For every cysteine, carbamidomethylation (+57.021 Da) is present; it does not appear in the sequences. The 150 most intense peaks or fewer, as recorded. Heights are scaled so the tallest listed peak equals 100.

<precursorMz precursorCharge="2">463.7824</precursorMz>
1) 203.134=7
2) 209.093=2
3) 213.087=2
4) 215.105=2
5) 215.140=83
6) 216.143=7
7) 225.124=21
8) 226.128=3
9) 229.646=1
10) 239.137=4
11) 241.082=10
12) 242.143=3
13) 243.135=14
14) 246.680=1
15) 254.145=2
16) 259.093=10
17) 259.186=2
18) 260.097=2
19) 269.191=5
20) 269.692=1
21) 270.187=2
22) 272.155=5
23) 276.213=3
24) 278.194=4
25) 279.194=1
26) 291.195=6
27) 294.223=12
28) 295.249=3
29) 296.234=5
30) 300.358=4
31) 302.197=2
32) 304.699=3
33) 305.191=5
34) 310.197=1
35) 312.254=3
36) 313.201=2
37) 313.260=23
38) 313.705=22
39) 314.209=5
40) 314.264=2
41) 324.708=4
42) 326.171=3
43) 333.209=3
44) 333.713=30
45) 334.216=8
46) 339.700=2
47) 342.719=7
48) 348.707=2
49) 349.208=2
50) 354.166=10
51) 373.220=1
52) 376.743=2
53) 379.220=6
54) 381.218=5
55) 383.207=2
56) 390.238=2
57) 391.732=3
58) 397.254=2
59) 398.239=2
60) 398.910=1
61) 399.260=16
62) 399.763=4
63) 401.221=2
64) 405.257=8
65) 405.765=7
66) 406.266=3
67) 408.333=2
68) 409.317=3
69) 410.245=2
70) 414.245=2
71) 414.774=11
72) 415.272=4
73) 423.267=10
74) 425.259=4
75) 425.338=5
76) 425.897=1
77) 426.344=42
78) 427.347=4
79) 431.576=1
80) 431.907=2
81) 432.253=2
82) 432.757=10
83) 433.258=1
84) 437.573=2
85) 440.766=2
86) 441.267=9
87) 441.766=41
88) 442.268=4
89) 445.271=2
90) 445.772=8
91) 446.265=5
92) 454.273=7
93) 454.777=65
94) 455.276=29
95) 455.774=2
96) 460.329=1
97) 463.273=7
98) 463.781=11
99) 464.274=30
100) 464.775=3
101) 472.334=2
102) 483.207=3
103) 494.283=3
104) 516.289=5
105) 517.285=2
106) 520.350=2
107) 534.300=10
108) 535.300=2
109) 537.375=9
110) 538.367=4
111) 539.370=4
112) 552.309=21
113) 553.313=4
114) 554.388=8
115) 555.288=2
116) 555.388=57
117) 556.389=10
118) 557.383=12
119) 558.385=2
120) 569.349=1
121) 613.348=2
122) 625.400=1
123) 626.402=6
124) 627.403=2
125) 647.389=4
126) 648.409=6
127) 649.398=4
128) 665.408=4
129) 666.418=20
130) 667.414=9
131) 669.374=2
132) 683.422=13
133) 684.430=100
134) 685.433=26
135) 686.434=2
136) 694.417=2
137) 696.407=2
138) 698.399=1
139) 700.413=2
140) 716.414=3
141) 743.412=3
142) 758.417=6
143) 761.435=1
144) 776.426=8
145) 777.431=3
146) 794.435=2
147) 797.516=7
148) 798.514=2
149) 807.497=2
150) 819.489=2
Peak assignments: 313.260 y2 +R(+6.02)K(+4.03), 426.344 y3 +L, 555.388 y4 +E, 278.194 y4(2+), 684.430 y5 +E, 342.719 y5(2+), 797.516 y6 +L, 399.260 y6(2+), 243.135 b2 +EL, 776.426 b6, 295.249 y2-H2O, 296.234 y2-NH3, 408.333 y3-H2O, 409.317 y3-NH3, 537.375 y4-H2O, 269.191 y4-H2O(2+), 666.418 y5-H2O, 333.713 y5-H2O(2+), 225.124 b2-H2O, 354.166 b3-H2O, 483.207 b4-H2O, 758.417 b6-H2O, 215.140 a2, 454.777 prec-H2O(2+), 463.781 prec(2+), 241.082 EE-H2O internal, 259.093 EE internal, 276.213 LR(+6.02) internal, 405.257 ELR(+6.02) internal, 534.300 EELR(+6.02) internal, 216.143 a2 isotope, 226.128 b2-H2O isotope, 260.097 EE internal isotope, 269.692 y4-H2O(2+) isotope, 314.264 y2 isotope, 334.216 y5-H2O(2+) isotope, 399.763 y6(2+) isotope, 427.347 y3 isotope, 455.276 prec-H2O(2+) isotope, 455.774 prec-H2O(2+) 2nd isotope, 535.300 EELR(+6.02) internal isotope, 556.389 y4 isotope, 685.433 y5 isotope, 686.434 y5 2nd isotope, 777.431 b6 isotope, 798.514 y6 isotope
Ranking:
  ELEELR(+6.02)K(+4.03)	95%
  ELEEIR(+6.02)K(+4.03)	5%
These differ only by I and L, which have the same mass.
PTMs: a heavy SILAC label on R6 and a SILAC label on K7
Chemical formula: C33[13C]6H65[2H]4N11O14
Theoretical neutral mass: 925.5478 Da
Error: +2.7 ppm
Measured neutral mass: 925.550 Da
Order taken from the database: none

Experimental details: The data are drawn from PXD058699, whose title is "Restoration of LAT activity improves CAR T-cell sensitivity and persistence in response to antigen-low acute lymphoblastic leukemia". This sample is of Homo sapiens origin. Proteins were cut into peptides with trypsin. Note that the data were acquired on Q Exactive HF-X with HCD fragmentation.